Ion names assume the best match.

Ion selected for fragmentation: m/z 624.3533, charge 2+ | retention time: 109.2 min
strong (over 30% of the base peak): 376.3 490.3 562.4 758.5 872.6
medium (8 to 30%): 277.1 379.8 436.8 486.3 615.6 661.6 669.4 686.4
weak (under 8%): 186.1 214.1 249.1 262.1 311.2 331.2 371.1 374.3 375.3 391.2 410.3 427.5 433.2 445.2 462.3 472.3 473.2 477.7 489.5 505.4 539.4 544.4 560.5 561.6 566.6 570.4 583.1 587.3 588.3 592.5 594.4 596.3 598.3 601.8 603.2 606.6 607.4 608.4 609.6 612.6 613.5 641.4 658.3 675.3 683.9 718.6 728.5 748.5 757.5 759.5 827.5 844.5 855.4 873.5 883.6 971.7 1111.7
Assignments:
y2 +WK[TMT6plex]	562.4
y3 +V	661.6
y4 +P	758.5
y4^2+	379.8
y5 +N	872.6
y5^2+	436.8
y6 +V	971.7
y6^2+	486.3
b2 +FE	277.1
b4 +VN	490.3
b5 +P	587.3
b6 +V	686.4
b4-17	473.2
b5-17	570.4
b6-17	669.4
b7-17	855.4
a2	249.1
a4	462.3
y1 or b3	376.3
prec-18^2+	615.6
b5 M+1	588.3
y4 M+1	759.5
y5 M+1	873.5
Candidates:
* FEVNPVWK[TMT6plex]	near certain
PTMs: a TMT 6/10/11-plex tag on K8
Error: +0.6 ppm
Explained intensity: 83%
Bonds covered: 5 of 7
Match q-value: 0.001
Neutral mass: 1246.692 Da
Order not shown by the fragments: F1-E2, W7-K8

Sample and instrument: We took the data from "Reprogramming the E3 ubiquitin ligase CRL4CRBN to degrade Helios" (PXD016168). The sample comes from Homo sapiens. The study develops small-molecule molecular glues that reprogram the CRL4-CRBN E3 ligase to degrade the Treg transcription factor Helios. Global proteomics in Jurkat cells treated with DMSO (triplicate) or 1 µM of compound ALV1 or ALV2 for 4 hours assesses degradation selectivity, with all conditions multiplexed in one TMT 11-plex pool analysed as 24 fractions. Recorded for this sample: run type: fraction series; strain: Jurkat; material: cells; health: T-cell acute lymphoblastic leukemia cell line; time: 4 hours; tmt channels: vehicle (DMSO) x3, ALV1 1 µM, ALV2 1 µM; fraction: 12. The protease here was trypsin. MS2 spectra: CID, acquired on Orbitrap Fusion Lumos. MS2 resolution: low (0.5 m/z tolerance).